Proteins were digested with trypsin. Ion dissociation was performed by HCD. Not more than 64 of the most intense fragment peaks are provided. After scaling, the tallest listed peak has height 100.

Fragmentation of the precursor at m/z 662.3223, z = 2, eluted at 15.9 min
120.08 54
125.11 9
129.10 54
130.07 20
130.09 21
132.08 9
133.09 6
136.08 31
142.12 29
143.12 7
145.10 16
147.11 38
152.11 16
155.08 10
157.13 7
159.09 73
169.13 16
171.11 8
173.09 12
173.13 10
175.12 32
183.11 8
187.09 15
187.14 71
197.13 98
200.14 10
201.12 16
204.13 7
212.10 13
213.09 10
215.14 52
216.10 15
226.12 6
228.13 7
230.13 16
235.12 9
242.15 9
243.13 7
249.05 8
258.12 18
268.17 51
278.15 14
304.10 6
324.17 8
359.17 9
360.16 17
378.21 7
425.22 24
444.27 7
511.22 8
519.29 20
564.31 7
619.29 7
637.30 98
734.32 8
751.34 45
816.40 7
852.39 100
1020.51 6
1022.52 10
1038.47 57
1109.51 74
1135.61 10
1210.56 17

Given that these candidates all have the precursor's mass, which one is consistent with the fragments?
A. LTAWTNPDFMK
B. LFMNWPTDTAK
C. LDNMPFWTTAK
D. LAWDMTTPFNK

Option A.

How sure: near certain, 99%
Fragment matches: immonium F (120.08) | y1-H2O (129.10) | y1-NH3 (130.09) | internal TA-CO (145.10) | y1 (147.11) | internal TA-H2O (155.08) | immonium W (159.09) | internal TA (173.09) | a2 (187.14) | b2-H2O (197.13) | internal NP (212.10) | internal PD (213.09) | b2 (215.14) | internal TN (216.10) | internal AW-CO (230.13) | internal AW (258.12) | b3-H2O (268.17) | y2 (278.15) | internal TAW (359.17) | internal PDF (360.16) | y3 (425.22) | y8-NH3++ (511.22) | y5-H2O (619.29) | y5 (637.30) | y6-NH3 (734.32) | y6 (751.34) | y7 (852.39) | y8 (1038.47) | y9 (1109.51) | y10 (1210.56)